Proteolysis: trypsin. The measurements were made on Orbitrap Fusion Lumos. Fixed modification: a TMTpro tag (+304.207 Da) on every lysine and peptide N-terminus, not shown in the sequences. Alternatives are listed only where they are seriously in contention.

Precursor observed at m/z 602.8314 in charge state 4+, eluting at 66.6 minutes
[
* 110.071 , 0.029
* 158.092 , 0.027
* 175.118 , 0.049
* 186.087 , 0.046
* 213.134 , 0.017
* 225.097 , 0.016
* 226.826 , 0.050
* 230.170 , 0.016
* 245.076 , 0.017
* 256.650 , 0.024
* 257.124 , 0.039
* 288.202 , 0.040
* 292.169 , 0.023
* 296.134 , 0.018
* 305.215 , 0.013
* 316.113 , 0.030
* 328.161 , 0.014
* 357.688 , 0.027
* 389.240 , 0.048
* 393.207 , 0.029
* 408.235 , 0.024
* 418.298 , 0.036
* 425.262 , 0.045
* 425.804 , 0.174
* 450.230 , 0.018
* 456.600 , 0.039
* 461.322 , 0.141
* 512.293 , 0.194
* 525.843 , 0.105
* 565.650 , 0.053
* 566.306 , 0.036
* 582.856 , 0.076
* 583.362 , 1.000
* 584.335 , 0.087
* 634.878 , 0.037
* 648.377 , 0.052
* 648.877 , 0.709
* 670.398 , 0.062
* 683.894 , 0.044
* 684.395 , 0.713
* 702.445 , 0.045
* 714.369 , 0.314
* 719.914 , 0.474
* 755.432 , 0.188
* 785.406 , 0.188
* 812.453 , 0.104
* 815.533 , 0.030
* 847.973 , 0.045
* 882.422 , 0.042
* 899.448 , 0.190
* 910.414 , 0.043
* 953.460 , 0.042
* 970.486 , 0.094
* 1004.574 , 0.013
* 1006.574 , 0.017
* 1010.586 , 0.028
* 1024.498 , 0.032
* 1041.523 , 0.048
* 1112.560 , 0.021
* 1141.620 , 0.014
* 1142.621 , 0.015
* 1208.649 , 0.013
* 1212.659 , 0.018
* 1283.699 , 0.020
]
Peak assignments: 175.118 [y1]; 288.202 [y2]; 425.262 [y3]; 213.134 [y3++]; 512.293 [y4]; 256.650 [y4++]; 292.169 [y5++]; 714.369 [y6]; 357.688 [y6++]; 785.406 [y7]; 393.207 [y7++]; 899.448 [y8]; 450.230 [y8++]; 970.486 [y9]; 1041.523 [y10]; 1112.560 [y11]; 418.298 [b1]; 425.804 [b2++]; 461.322 [b3++]; 525.843 [b4++]; 583.362 [b5++]; 648.877 [b6++]; 684.395 [b7++]; 719.914 [b8++]; 755.432 [b9++]; 812.453 [b10++]; 847.973 [b11++]; 158.092 [y1-NH3]; 408.235 [y3-NH3]; 566.306 [y5-NH3]; 882.422 [y8-NH3]; 953.460 [y9-NH3]; 1024.498 [y10-NH3]; 186.087 [int(AN)]; 225.097 [int(SH)]; 245.076 [int(ED)]; 257.124 [int(AAN)]; 296.134 [int(ASH)]; 316.113 [int(AED)]; 328.161 [int(AAAN)]; 110.071 [Imm-H]; 305.215 [intact tag]
Top candidate: LKAEDMAAANAMASHLR 0.99
Modified residues: only the fixed ones | Monoisotopic mass: 2407.2961 Da | Observed mass: 2407.296 Da | Residues whose order the peaks leave open: none